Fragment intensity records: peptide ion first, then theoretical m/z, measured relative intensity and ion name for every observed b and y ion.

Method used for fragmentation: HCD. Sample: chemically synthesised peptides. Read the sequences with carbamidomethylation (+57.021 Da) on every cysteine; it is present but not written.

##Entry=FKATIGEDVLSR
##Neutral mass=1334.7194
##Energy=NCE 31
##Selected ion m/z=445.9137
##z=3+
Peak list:
175.119, 13 y1
188.121, 2 y3^2
237.655, 3 y4^2
262.151, 37 y2
276.171, 8 b2
347.208, 3 b3
374.205, 1 b7^2
375.235, 100 y3
431.719, 4 b8^2
448.255, 8 b4
474.303, 32 y4
561.340, 7 b5
589.330, 45 y5
594.833, 2 y11^2
618.361, 5 b6
718.373, 5 y6
747.404, 3 b7
775.394, 12 y7
862.430, 15 b8
961.499, 2 b9

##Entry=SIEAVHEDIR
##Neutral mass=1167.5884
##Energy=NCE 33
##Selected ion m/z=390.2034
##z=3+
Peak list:
175.119, 18 y1
201.123, 7 b2
288.203, 100 y2
330.166, 1 b3
335.169, 36 y5^2
384.704, 4 y6^2
403.230, 9 y3
420.222, 3 y7^2
484.743, 2 y8^2
532.273, 23 y4
637.330, 1 b6
669.331, 33 y5
768.400, 8 y6
839.437, 3 y7
968.480, 1 y8

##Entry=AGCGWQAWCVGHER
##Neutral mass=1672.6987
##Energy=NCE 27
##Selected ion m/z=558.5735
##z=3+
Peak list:
129.066, 14 b2
175.119, 4 y1
289.096, 23 b3
304.162, 4 y2
346.118, 4 b4
379.174, 9 y6^2
441.220, 5 y3
472.214, 12 y7^2
498.242, 27 y4
507.732, 23 y8^2
532.197, 8 b5
571.762, 29 y9^2
597.310, 18 y5
664.801, 19 y10^2
693.312, 100 y11^2
757.341, 28 y6
773.327, 21 y12^2
801.838, 23 y13^2
943.420, 17 y7
1014.457, 23 y8

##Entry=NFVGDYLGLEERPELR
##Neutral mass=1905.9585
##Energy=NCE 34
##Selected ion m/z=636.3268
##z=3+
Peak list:
175.119, 47 y1
262.119, 37 b2
288.203, 39 y2
335.703, 7 y5^2
361.187, 18 b3
400.225, 12 y6^2
514.298, 13 y4
521.288, 3 y8^2
549.799, 13 y9^2
606.341, 12 y10^2
670.399, 5 y5
687.872, 53 y11^2
745.386, 9 y12^2
773.897, 100 y13^2
799.442, 50 y6
823.431, 72 y14^2

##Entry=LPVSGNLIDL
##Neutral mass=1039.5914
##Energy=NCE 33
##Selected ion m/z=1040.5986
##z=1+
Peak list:
211.144, 20 b2
310.213, 17 b3
397.245, 18 b4
454.266, 7 b5
568.309, 100 b6
681.393, 93 b7
794.477, 24 b8
909.504, 33 b9
927.515, 19 y9

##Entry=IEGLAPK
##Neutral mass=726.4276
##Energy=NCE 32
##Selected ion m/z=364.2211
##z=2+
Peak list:
147.113, 14 y1
243.134, 9 b2
244.166, 100 y2
300.155, 12 b3
315.203, 18 y3
428.287, 2 y4
485.308, 27 y5
614.351, 29 y6

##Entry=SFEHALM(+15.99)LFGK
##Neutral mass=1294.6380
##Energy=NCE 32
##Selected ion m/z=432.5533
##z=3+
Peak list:
147.113, 34 y1
176.105, 1 y3^2
204.134, 100 y2
235.108, 17 b2
251.108, 4 b4^2
286.627, 3 b5^2
306.165, 1 y5^2
343.169, 3 b6^2
351.203, 78 y3
416.687, 3 b7^2
464.287, 38 y4
466.755, 40 y8^2
501.209, 12 b4
531.276, 8 y9^2
572.246, 27 b5
604.810, 7 y10^2
611.322, 19 y5
685.330, 20 b6
724.406, 13 y6
795.443, 26 y7
832.366, 7 b7
932.502, 4 y8

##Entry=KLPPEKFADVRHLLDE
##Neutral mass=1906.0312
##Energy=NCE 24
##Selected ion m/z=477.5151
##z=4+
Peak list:
148.060, 22 y1
242.186, 10 b2
263.087, 31 y2
376.171, 2 y3
420.753, 2 b7^2
441.246, 100 y7^2
473.602, 6 b12^3
511.296, 15 b13^3
513.785, 52 b9^2
534.278, 2 y9^2
548.991, 23 b14^3
555.958, 22 y14^3
565.334, 2 b5
587.333, 22 b15^3
593.653, 7 y15^3
607.812, 7 y10^2
671.859, 2 y11^2
709.899, 1 b12^2
766.441, 3 b13^2
784.907, 1 y13^2

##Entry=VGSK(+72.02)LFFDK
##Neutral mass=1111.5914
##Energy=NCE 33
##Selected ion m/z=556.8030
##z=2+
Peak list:
147.113, 42 y1
157.097, 30 b2
244.129, 12 b3
262.140, 31 y2
409.208, 42 y3
426.237, 5 b7^2
435.242, 4 y6^2
444.245, 3 b4
478.758, 7 y7^2
507.269, 3 y8^2
556.277, 71 y4
669.361, 56 y5
704.398, 2 b6
869.477, 19 y6
956.509, 31 y7
966.493, 2 b8
1013.530, 100 y8